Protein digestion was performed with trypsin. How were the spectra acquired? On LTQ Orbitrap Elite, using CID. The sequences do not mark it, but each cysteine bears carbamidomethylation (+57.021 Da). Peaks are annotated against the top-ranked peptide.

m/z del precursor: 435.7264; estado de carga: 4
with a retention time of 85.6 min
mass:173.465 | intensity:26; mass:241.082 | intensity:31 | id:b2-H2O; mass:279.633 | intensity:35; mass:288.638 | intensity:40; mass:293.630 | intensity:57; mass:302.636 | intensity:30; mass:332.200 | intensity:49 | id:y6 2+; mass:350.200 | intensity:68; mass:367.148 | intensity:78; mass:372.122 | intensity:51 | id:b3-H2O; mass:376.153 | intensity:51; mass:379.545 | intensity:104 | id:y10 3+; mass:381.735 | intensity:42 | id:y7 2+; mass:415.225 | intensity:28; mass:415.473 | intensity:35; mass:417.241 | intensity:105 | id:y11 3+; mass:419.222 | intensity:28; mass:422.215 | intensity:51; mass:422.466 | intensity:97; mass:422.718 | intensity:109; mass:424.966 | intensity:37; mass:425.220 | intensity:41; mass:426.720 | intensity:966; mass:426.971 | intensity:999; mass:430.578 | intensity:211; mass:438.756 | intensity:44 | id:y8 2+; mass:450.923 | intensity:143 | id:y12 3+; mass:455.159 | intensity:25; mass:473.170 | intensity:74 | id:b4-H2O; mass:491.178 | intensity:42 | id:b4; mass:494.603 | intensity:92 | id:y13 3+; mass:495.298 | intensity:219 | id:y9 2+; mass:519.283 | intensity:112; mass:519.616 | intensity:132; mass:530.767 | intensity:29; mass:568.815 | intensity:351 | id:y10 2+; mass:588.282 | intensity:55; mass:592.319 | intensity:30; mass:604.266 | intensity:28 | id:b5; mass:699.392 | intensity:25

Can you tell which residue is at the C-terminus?
Lysine, written K.

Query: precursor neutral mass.
1738.876 Da, found by subtracting 1.00728 from the m/z and multiplying the difference by 4.

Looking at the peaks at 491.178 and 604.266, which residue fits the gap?
The residue mass of leucine or isoleucine (L/I) is 113.084, which matches the gap of 113.088.

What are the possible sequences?
#1 EEMTLM(+15.99)LNVPKPGHK (99%)